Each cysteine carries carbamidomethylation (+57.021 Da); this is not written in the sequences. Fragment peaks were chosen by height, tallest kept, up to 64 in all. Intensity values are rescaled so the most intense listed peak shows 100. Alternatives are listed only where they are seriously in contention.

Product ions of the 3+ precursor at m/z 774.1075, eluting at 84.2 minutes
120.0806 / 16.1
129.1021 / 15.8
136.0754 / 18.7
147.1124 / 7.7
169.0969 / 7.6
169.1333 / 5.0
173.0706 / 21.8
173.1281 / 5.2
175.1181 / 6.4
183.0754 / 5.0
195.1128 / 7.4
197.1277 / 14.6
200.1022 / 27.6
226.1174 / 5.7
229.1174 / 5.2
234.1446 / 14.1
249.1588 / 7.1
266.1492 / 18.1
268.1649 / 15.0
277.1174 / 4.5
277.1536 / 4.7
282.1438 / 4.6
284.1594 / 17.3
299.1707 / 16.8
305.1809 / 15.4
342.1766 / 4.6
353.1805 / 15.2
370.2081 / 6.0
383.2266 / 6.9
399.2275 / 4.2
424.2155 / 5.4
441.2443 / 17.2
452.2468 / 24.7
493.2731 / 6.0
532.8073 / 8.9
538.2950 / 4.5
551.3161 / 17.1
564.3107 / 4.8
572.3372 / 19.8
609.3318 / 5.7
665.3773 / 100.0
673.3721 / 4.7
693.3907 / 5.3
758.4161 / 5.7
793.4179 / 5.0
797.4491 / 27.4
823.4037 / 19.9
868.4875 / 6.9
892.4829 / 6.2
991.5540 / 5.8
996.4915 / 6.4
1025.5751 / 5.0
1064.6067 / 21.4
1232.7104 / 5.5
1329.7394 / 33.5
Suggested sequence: AQVAAPAP[+15.9949]AVVPPAPVAPQPAVASK
Confidence: moderate
Peak identities: y1 +K 147.1124 | y2 +S 234.1446 | y3 +A 305.1809 | y6 +PAV 572.3372 | y8 +PQ 797.4491 | y8++ 399.2275 | y9 +A 868.4875 | y11 +PV 1064.6067 | y11++ 532.8073 | y14 +PPA 1329.7394 | y14++ 665.3773 | b2 +AQ 200.1022 | b3 +V 299.1707 | b4 +A 370.2081 | b5 +A 441.2443 | b6 +P 538.2950 | b7 +A 609.3318 | b9 +P[+15.9949]A 793.4179 | b10 +V 892.4829 | b11 +V 991.5540 | y1-H2O 129.1021 | b2-NH3 183.0754 | b3-NH3 282.1438 | b4-NH3 353.1805 | b5-NH3 424.2155 | int. AP 169.0969 | int. VP-CO 169.1333 | int. PP 195.1128 | int. VP 197.1277 | int. PQ 226.1174 | int. PPA 266.1492 | int. APV 268.1649 | int. P[+15.9949]AV 284.1594 | int. P[+15.9949]AVV 383.2266 | int. PAP[+15.9949]AV 452.2468 | int. PVAPQ 493.2731 | int. PAP[+15.9949]AVV 551.3161 | int. PQPAVA 564.3107

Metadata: Proteins were digested with trypsin. Acquisition was done on Q Exactive HF.